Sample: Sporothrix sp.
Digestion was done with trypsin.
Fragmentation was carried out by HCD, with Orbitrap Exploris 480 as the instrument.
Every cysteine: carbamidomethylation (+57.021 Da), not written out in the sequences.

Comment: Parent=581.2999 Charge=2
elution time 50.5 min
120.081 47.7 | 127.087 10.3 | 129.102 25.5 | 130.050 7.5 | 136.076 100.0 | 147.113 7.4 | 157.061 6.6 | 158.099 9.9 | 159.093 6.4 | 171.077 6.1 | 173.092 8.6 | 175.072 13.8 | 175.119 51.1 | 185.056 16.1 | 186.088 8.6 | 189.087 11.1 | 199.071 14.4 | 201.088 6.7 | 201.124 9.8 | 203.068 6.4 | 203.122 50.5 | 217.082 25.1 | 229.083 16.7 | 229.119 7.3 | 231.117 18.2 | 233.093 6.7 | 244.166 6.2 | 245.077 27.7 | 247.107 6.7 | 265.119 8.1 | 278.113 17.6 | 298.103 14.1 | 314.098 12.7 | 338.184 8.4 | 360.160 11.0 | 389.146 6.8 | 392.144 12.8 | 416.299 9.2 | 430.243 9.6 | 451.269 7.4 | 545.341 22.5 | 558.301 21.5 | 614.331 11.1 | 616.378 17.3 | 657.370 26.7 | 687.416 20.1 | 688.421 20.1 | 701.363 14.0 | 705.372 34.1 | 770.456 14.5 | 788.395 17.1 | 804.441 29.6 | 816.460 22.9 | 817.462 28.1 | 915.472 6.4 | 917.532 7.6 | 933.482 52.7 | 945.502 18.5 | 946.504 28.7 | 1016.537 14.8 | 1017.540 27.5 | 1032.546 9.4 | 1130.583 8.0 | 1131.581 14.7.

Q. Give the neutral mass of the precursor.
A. In daltons, 1160.585, from (m/z − 1.00728) × 2.

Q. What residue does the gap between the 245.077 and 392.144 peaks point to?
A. The spacing of 147.067 matches phenylalanine (F), whose residue mass is 147.068.

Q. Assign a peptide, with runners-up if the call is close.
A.
1) DEFLVQASPR, probability 99%

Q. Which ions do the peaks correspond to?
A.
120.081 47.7 [immonium F] | 127.087 10.3 [none] | 129.102 25.5 [none] | 130.050 7.5 [none] | 136.076 100.0 [none] | 147.113 7.4 [none] | 157.061 6.6 [none] | 158.099 9.9 [none] | 159.093 6.4 [none] | 171.077 6.1 [none] | 173.092 8.6 [none] | 175.072 13.8 [none] | 175.119 51.1 [y1] | 185.056 16.1 [none] | 186.088 8.6 [none] | 189.087 11.1 [none] | 199.071 14.4 [none] | 201.088 6.7 [none] | 201.124 9.8 [none] | 203.068 6.4 [none] | 203.122 50.5 [none] | 217.082 25.1 [a2] | 229.083 16.7 [none] | 229.119 7.3 [none] | 231.117 18.2 [none] | 233.093 6.7 [none] | 244.166 6.2 [none] | 245.077 27.7 [b2] | 247.107 6.7 [none] | 265.119 8.1 [none] | 278.113 17.6 [none] | 298.103 14.1 [none] | 314.098 12.7 [none] | 338.184 8.4 [none] | 360.160 11.0 [none] | 389.146 6.8 [none] | 392.144 12.8 [b3] | 416.299 9.2 [none] | 430.243 9.6 [y4] | 451.269 7.4 [none] | 545.341 22.5 [none] | 558.301 21.5 [y5] | 614.331 11.1 [none] | 616.378 17.3 [none] | 657.370 26.7 [y6] | 687.416 20.1 [none] | 688.421 20.1 [none] | 701.363 14.0 [none] | 705.372 34.1 [none] | 770.456 14.5 [y7] | 788.395 17.1 [none] | 804.441 29.6 [none] | 816.460 22.9 [none] | 817.462 28.1 [none] | 915.472 6.4 [none] | 917.532 7.6 [y8] | 933.482 52.7 [none] | 945.502 18.5 [none] | 946.504 28.7 [none] | 1016.537 14.8 [none] | 1017.540 27.5 [none] | 1032.546 9.4 [none] | 1130.583 8.0 [none] | 1131.581 14.7 [none].

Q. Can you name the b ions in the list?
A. b2 and b3.